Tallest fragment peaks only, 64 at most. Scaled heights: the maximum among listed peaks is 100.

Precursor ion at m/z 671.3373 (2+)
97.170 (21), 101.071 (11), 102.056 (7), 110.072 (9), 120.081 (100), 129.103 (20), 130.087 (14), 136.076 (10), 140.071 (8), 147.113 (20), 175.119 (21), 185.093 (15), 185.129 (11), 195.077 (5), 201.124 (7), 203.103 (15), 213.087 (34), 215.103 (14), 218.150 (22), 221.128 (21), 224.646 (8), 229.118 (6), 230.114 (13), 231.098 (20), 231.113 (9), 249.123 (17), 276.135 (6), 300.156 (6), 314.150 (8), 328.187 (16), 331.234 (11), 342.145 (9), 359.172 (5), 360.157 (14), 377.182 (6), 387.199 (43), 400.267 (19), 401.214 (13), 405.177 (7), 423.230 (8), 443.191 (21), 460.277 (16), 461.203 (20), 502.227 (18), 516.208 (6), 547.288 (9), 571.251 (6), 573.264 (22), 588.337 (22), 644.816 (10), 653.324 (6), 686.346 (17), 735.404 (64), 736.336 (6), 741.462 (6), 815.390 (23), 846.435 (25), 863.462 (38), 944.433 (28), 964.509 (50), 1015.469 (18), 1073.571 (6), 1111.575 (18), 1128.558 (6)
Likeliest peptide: ETFTQFQELAK (confidence 99%)
Modifications: none | Monoisotopic mass: 1340.6612 Da | Precursor error: -0.9 ppm | Explained intensity: 61% | Cleavages seen: 9 of 10
Peak labels: 101.071 -> imm(Q); 102.056 -> a1; 120.081 -> imm(F); 129.103 -> y1-H2O; 130.087 -> y1-NH3; 147.113 -> y1; 185.129 -> internal LA; 201.124 -> y2-NH3; 203.103 -> a2; 213.087 -> b2-H2O; 218.150 -> y2; 221.128 -> internal TF-CO; 230.114 -> internal TQ; 231.098 -> b2; 231.113 -> internal TF-H2O; 249.123 -> internal TF; 276.135 -> internal QF; 331.234 -> y3; 359.172 -> internal FTQ-H2O; 360.157 -> b3-H2O; 377.182 -> internal FTQ; 405.177 -> internal FQE; 423.230 -> y7-H2O++; 460.277 -> y4; 461.203 -> b4-H2O; 547.288 -> y9-H2O++; 588.337 -> y5; 735.404 -> y6; 736.336 -> b6-H2O; 846.435 -> y7-NH3; 863.462 -> y7; 964.509 -> y8; 1111.575 -> y9

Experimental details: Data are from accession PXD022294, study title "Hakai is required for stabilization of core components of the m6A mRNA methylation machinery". The material is from Drosophila melanogaster. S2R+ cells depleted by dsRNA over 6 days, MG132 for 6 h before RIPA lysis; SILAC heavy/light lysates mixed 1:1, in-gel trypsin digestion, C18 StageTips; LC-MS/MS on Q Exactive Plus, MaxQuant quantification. Cleavage enzyme: trypsin. Mass spectrometer: Q Exactive Plus. Fragmentation method: HCD.